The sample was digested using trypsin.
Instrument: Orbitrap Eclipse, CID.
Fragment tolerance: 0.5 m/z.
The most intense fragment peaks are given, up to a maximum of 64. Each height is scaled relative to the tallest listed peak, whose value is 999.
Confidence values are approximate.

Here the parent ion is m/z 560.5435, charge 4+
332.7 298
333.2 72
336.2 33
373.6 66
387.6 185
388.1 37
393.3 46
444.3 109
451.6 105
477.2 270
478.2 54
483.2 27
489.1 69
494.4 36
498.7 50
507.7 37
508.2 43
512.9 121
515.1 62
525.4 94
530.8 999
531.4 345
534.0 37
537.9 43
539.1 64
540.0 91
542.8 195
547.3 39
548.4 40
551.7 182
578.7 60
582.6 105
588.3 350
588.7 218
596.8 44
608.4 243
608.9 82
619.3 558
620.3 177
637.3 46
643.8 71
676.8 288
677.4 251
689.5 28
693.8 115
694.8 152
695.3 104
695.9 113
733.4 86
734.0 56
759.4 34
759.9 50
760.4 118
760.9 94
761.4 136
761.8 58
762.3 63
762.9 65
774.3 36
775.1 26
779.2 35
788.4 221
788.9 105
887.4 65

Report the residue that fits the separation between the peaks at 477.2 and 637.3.
The match is cysteine (C) with carbamidomethylation: gap 160.1, residue mass 160.0.

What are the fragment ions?
332.7 → y3++
387.6 → b4++
444.3 → b5++
477.2 → b2+
478.2 → b2+ 13C
512.9 → b6++
588.3 → y12+++
608.4 → y8++
619.3 → b3-H2O+
620.3 → b3-H2O+ 13C
637.3 → b3+
676.8 → y9++
733.4 → y10++
761.4 → y4-H2O+
774.3 → b4+
788.4 → b11++
887.4 → b5+

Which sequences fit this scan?
(tmtpro)-GDC(cam)HLHSVYSDGK(tmtpro)R
Match confidence: 0.99

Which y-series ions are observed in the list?
y3, y8, y9, y10 and y12.

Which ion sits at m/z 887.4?
The peak at m/z 887.4 belongs to b5+, i.e. the first 5 residues (GDCHL), charge 1+.

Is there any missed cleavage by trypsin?
n = 1; after K13.